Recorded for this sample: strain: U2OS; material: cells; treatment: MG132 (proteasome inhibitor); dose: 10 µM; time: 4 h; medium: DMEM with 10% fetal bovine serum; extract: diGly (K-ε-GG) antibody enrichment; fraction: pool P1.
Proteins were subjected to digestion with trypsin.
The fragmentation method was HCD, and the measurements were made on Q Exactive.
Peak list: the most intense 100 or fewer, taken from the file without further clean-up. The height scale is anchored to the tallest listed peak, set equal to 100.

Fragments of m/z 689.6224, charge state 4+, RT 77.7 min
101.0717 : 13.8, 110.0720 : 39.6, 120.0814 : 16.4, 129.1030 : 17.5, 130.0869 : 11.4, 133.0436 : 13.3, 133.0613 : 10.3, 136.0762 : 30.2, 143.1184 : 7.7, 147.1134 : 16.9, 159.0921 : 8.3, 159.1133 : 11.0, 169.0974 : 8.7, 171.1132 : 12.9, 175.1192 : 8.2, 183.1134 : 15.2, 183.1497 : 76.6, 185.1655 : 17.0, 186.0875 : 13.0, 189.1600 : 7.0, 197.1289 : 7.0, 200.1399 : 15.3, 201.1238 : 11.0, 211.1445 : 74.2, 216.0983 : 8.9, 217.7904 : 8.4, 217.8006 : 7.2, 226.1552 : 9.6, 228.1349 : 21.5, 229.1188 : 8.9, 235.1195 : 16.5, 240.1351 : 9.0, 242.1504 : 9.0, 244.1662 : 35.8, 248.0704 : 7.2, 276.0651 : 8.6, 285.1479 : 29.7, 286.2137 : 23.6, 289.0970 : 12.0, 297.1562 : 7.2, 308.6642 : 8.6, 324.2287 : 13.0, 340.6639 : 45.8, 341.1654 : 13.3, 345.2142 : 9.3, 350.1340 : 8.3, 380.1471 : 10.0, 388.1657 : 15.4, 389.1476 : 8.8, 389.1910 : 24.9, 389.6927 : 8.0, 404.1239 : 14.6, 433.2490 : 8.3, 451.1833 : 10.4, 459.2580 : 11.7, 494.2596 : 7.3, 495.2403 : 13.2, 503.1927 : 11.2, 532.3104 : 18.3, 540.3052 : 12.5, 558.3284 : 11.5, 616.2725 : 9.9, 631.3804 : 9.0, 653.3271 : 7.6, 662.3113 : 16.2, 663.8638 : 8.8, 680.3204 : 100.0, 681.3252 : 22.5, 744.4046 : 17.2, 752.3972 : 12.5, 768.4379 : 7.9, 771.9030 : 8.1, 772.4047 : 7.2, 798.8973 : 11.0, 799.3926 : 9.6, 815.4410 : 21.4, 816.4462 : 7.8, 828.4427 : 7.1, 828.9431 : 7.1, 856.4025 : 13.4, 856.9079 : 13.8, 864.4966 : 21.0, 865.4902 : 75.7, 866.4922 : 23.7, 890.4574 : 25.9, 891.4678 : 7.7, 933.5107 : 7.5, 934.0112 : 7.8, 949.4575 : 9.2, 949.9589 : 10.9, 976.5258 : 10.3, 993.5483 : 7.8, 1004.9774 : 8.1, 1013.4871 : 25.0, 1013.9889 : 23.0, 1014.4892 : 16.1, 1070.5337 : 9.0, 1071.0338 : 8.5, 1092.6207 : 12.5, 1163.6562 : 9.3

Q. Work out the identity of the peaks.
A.
147.1134,y1 +K
159.1133,y3(2+) +AV
532.3104,y6 +GTG
631.3804,y7 +V
768.4379,y8 +H
865.4902,y9 +P
433.2490,y9(2+)
993.5483,y10 +Q
1092.6207,y11 +V
1163.6562,y12 +A
663.8638,y13(2+) +Y
771.9030,y15(2+) +TD
828.4427,y16(2+) +I
933.5107,y18(2+) +PL
235.1195,b2 +HP
495.2403,b4 +LM[Oxidation]
680.3204,b6 +GQ
340.6639,b6(2+)
389.1910,b7(2+) +P
890.4574,b8 +L
494.2596,b9(2+) +P
129.1030,y1-H2O
130.0869,y1-NH3
976.5258,y10-NH3
662.3113,b6-H2O
216.0983,internal GTG
228.1349,internal GAV
324.2287,internal LPL
350.1340,internal DYA
380.1471,internal TDY
451.1833,internal TDYA
540.3052,internal PLITD
101.0717,Q immonium
110.0720,H immonium
136.0762,Y immonium
341.1654,b6(2+) iso1
389.6927,b7(2+) iso1
681.3252,b6 iso1
772.4047,y15(2+) iso1
828.9431,y16(2+) iso1
866.4922,y9 iso1
891.4678,b8 iso1
934.0112,y18(2+) iso1

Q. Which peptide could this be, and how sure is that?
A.
* HPLM[Oxidation]GQPLPLITDYAVQPHVGTGAVK | 0.99

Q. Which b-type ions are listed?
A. b2, b4, b6, b7, b8 and b9.